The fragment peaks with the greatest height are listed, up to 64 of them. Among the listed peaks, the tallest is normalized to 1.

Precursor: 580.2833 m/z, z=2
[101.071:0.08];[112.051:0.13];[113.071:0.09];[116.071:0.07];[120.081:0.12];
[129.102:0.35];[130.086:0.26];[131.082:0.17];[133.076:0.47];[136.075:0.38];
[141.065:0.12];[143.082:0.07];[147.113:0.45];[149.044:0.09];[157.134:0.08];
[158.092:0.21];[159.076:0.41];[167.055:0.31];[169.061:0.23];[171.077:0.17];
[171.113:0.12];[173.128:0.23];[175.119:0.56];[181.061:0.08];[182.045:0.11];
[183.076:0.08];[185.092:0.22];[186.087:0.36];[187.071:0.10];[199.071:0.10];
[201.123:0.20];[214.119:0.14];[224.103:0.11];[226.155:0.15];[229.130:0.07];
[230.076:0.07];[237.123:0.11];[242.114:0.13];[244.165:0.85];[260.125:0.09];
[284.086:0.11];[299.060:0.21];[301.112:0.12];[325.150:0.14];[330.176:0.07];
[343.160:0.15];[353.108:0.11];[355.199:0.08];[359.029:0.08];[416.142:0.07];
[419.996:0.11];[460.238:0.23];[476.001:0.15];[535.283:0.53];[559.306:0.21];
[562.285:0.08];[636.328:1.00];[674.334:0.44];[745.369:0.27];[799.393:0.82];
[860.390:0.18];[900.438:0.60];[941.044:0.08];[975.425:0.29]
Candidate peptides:
#1 TGTTYTSTTAR | 99%
Formula: C47H78N14O20
Theoretical neutral mass: 1158.5517 Da
Precursor mass error: +0.3 ppm
Share of listed intensity explained: 37%
Precursor neutral mass: 1158.552 Da
Fragment matches:
636.328,y6
799.393,y7
900.438,y8
175.119,y1
535.283,y5
159.076,b2
136.075,Y immonium
158.092,y1-NH3
131.082,a2
343.160,b4-H2O
242.114,b3-H2O
141.065,b2-H2O
260.125,b3
229.130,y2-NH3
330.176,y3-NH3

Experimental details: The sample material stems from Danio rerio. The peptides result from digestion with trypsin. Measurements were performed with Q Exactive as the instrument. Note that fragments of known charge are reported as if singly charged.